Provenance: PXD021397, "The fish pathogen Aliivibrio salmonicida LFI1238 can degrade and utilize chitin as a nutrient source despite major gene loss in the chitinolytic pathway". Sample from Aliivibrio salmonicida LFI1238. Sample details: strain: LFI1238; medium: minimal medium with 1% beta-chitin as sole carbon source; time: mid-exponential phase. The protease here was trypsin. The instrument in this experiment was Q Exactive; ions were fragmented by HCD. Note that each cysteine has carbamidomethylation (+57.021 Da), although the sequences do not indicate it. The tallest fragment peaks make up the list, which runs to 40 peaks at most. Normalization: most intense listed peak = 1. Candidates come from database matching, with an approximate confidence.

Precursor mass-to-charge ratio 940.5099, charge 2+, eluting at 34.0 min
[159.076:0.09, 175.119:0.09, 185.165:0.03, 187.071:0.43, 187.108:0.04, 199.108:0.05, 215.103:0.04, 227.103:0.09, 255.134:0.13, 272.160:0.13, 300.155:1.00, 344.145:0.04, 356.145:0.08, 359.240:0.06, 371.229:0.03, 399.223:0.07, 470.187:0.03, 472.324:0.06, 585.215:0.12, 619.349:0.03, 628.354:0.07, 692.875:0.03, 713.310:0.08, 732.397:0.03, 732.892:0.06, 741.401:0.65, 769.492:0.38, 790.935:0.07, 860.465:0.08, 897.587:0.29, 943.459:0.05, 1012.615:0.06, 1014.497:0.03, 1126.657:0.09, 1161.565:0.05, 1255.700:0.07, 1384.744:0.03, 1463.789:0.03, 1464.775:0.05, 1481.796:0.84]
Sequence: DALVPEENDKPTVIALR
Confidence in the match: 0.99
Other candidates: nothing close
Molecular formula: C82H138N22O28 | Share of listed intensity explained: 91% | Bond coverage: 12 of 16 | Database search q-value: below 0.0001 | Protein: DNA-directed RNA polymerase subunit omega (rpoZ, B6EPJ3) | Protein positions: 36-52 | Taxon: Aliivibrio salmonicida | Precursor neutral mass: 1879.005 Da | Residues the ladder does not order: D1-A2, P11-V13, A15-L16
Explained peaks: 300.155 b3, 1481.796 y13, 741.401 y13^2, 187.071 b2, 769.492 y7, 897.587 y8, 272.160 a3, 585.215 int(PEEND), 227.103 int(PE), 159.076 a2, 175.119 y1, 1126.657 y10, 356.145 int(PEE), 713.310 int(PEENDK), 790.935 y14^2, 399.223 b4, 1255.700 y11, 628.354 y11^2, 359.240 y3, 732.892 y13-NH3^2, 472.324 y4, 1012.615 y9, 199.108 int(PT), 1464.775 y13-NH3, 1384.744 y12, 470.187 int(PEEN), 692.875 y12^2, 371.229 a4, 732.397 y13-H2O^2, 619.349 y11-H2O^2, 1463.789 y13-H2O